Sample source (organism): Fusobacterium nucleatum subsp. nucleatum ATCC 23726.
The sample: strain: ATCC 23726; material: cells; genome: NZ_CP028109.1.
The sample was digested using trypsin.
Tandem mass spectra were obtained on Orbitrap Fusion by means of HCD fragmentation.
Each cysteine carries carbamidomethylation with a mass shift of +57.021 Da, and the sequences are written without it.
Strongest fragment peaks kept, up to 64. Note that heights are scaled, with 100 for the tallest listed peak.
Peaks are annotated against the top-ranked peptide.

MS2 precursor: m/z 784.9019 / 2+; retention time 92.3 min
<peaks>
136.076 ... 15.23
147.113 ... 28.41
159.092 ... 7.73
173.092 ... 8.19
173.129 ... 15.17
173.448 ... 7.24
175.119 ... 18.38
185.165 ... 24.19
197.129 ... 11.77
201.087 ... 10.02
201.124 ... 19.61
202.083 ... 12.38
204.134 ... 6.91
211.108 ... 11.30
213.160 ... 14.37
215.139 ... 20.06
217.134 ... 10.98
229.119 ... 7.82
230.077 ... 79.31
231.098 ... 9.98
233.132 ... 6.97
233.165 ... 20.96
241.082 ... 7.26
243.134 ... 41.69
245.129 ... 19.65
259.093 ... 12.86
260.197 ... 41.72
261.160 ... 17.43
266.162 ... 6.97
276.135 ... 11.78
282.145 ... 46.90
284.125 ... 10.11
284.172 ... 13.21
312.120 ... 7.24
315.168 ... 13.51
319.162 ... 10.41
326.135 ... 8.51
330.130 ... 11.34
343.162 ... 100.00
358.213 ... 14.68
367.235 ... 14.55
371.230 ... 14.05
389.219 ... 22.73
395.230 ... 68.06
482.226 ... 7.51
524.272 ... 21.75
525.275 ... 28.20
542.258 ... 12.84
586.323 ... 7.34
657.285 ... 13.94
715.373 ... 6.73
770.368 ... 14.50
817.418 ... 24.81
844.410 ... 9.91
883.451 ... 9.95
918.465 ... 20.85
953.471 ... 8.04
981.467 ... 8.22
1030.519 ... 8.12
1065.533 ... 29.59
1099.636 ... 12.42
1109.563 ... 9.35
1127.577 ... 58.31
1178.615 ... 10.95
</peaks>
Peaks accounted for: y1 at 147.113, y2 at 284.172, y4 at 542.258, y5 at 657.285, y6 at 770.368, y7 at 883.451, y8 at 1030.519, y9 at 1127.577, b2 at 230.077, b3 at 343.162, y2-H2O at 266.162, y9-H2O at 1109.563, b3-NH3 at 326.135, a2 at 202.083, a3 at 315.168, int(PFI) at 358.213, int(PFIID) at 586.323
Match: NDIVPFIIDEEHK, confident, 99%
Chemical formula: C71H109N17O23
Calculated mass: 1567.7882 Da
Mass error: +0.7 ppm
Share of listed intensity explained: 34%
Cleavages seen: 10 of 12
Species: Fusobacterium nucleatum
Neutral mass: 1567.789 Da
Order taken from the database: N1-D2